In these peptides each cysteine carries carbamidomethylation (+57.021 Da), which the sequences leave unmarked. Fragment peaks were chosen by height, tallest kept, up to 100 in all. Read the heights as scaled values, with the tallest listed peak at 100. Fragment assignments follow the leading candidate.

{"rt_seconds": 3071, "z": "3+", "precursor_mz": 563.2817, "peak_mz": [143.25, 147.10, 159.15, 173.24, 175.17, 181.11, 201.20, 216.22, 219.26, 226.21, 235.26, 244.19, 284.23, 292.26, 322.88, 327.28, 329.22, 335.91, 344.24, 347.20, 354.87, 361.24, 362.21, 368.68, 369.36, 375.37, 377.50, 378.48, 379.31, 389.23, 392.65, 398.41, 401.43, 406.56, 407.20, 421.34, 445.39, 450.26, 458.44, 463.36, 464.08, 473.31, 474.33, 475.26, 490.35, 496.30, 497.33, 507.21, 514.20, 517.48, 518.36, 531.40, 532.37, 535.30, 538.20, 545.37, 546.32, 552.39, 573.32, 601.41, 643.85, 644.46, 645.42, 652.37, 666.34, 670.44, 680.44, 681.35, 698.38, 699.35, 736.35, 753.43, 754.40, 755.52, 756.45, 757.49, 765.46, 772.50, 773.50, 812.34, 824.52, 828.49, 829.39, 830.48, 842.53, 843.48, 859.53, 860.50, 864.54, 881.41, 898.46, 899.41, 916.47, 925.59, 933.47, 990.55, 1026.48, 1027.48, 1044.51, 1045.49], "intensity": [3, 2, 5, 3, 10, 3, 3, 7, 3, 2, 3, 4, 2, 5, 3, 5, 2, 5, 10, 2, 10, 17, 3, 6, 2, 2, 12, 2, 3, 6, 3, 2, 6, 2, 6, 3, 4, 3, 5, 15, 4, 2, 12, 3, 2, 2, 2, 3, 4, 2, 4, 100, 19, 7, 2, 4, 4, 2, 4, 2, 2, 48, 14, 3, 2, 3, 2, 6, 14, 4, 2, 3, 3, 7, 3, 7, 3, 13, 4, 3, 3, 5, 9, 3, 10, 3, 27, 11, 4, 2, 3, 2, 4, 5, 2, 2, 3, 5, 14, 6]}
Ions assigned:
| m/z | ion |
|---|---|
| 175.17 | y1 |
| 361.24 | y2 |
| 474.33 | y3 |
| 531.40 | y4 |
| 644.46 | y5 |
| 772.50 | y6 |
| 859.53 | y7 |
| 990.55 | y8 |
| 292.26 | b2 |
| 535.30 | b4 |
| 698.38 | b5 |
| 829.39 | b6 |
| 916.47 | b7 |
| 1044.51 | b8 |
| 344.24 | y2-17 |
| 842.53 | y7-17 |
| 681.35 | b5-17 |
| 159.15 | imm(W) |
| 362.21 | y2+i |
| 475.26 | y3+i |
| 532.37 | y4+i |
| 645.42 | y5+i |
| 699.35 | b5+i |
| 773.50 | y6+i |
| 830.48 | b6+i |
| 843.48 | y7-17+i |
| 860.50 | y7+i |
| 1045.49 | b8+i |
Call: YKENYMSQLGIWR
Confidence in the match: 99%
Mods: none; Molecular formula: C77H114N20O21S; Calculated mass: 1686.8188 Da; Mass error: +2.6 ppm; Intensity explained: 59%; Bond coverage: 10 of 12; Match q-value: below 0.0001; Species: Homo sapiens; Neutral mass: 1686.823 Da

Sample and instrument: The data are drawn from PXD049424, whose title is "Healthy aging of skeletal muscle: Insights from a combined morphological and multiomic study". Source species: Homo sapiens. Conditions of this sample: material: skeletal muscle biopsy; clinical group: healthy (no neuromuscular disorder); extract: whole tissue protein lysate, tryptic digest. The peptides result from digestion with trypsin. The spectra come from Orbitrap Fusion Lumos, and fragmentation was by HCD. Fragments were measured at unit resolution, so match them within 0.5 m/z.